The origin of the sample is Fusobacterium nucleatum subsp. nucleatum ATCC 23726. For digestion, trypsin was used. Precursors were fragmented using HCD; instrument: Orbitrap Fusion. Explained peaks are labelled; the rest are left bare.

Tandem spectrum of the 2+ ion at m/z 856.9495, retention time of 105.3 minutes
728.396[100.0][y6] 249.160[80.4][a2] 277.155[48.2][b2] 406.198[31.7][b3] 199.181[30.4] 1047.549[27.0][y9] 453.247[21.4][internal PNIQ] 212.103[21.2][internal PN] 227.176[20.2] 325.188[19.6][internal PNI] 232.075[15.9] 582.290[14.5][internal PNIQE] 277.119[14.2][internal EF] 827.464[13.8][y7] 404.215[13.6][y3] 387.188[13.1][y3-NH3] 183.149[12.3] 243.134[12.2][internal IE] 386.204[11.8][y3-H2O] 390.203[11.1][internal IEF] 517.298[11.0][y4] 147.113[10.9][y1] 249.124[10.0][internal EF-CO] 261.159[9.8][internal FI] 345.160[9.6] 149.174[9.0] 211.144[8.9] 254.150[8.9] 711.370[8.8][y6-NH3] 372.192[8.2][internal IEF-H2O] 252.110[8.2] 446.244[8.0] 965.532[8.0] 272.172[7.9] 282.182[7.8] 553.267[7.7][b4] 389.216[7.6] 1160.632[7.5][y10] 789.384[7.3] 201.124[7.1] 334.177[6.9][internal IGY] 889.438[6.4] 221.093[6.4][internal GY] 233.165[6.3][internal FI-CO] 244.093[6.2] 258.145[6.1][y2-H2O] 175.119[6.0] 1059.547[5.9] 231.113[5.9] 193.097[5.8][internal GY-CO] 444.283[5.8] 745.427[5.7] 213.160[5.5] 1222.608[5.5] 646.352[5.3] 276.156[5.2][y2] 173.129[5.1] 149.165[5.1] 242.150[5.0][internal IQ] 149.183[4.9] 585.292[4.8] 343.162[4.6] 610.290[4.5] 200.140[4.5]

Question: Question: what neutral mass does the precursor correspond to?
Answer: (m/z − 1.00728) × 2 = 1711.884 Da.

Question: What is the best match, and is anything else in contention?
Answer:
- YIEFIGYVPNIQEK 0.99
Looks chimeric with: AC[Carbamidomethyl]LFYGLGADGTVGANK (2+), giving 232.08 b2, 345.16 b3, 389.22 y4, 646.35 y7, 889.44 y10, 1059.55 y12, 1222.61 y13